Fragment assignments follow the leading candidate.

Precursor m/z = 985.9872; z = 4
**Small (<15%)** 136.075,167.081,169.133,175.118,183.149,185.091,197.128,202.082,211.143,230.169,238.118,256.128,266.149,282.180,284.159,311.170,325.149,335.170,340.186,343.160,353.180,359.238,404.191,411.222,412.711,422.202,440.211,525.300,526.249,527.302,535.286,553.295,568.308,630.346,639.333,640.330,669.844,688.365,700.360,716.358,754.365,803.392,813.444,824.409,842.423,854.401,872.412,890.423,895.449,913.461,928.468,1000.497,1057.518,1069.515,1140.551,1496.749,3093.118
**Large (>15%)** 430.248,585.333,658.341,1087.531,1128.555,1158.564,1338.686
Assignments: imm(Y) (136.075) | int PS-H2O (167.081) | int PV-CO (169.133) | y1 (175.118) | int PL-CO (183.149) | int PS (185.091) | int PV (197.128) | int NS (202.082) | int PL (211.143) | cleaved tag (230.169) | int PSA-H2O (238.118) | int PSA (256.128) | int APP (266.149) | int APL (282.180) | int SPV (284.159) | int PVN (311.170) | int PEL (340.186) | int PSAS (343.160) | int SAPP (353.180) | y3 (359.238) | int PLAE (411.222) | b2 (430.248) | int PPASS (440.211) | int PLAED (526.249) | b3 (527.302) | int PPASSL (553.295) | y5-NH3 (568.308) | y5 (585.333) | a4 (630.346) | int PLAEDI (639.333) | b4-H2O (640.330) | b4 (658.341) | y12 2+ (669.844) | y6 (700.360) | y7 (813.444) | b6-H2O (824.409) | b6 (842.423) | b7-H2O (895.449) | b7 (913.461) | y8 (928.468) | b8 (1000.497) | y9 (1057.518) | b9-H2O (1069.515) | b9 (1087.531) | y10 (1128.555) | b10-H2O (1140.551) | b10 (1158.564) | y12 (1338.686) | y14 (1496.749)
Rank 1: (tmt)-AEPMPSASSAPPASSLYSSPVNSSAPLAEDIDPELAR (prob. 99%)
PTMs: a TMT 6/10/11-plex tag on the N-terminus; Elemental formula: C167[13C]4H271N42[15N]O61S; Bond coverage: 18 of 36; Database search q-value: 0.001; From protein: Hepatocyte growth factor-regulated tyrosine kinase substrate (HGS, O14964); Species: Homo sapiens; Neutral mass: 3939.920 Da; Stretches of unproven order: A1-E2, P5-S6, P11-S23, S24-A25, P26-L27, P33-E34, L35-A36

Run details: Organism: Homo sapiens. Conditions of this sample: strain: hiPSC-derived retinal pigment epithelium (from IMR-90 fibroblast iPSCs); material: cells. Proteins were proteolysed with trypsin. The peptides were measured on Q Exactive. These are deconvoluted peaks, so an ion of higher charge, the precursor included, can appear at its 1+ m/z.